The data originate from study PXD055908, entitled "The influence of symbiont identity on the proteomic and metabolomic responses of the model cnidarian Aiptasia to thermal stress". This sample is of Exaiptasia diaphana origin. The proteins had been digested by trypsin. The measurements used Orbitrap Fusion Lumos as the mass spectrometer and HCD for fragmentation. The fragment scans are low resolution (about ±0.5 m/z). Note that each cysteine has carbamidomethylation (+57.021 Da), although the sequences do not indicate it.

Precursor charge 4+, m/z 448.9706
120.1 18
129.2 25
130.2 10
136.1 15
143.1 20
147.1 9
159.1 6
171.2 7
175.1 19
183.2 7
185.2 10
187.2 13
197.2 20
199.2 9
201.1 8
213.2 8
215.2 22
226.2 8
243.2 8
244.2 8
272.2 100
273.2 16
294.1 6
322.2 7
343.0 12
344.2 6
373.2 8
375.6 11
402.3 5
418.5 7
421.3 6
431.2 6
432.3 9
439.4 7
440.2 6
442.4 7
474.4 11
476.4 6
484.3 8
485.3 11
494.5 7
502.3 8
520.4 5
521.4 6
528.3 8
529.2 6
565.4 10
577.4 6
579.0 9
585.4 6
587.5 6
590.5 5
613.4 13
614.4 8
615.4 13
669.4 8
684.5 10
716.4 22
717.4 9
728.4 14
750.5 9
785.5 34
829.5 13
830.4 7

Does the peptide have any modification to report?
No, none to report.

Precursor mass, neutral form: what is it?
In daltons, 1791.853, from (m/z − 1.00728) × 4.

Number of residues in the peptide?
Its length is 14 residues.

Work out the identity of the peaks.
175.1 [y1], 120.1 [imm F], 136.1 [imm Y], 728.4 [b12²⁺], 613.4 [y4], 485.3 [y3 or b4], 432.3 [y6²⁺], 750.5 [y5], 243.2 [b4²⁺ or y3²⁺], 244.2 [b2], 226.2 [b2-H2O], 590.5 [y9²⁺]

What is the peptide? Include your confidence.
1. DKLQESNDLHQFYR: very strong

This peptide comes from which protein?
Spectrin alpha chain (A0A913XIN2), residues 1704 to 1717.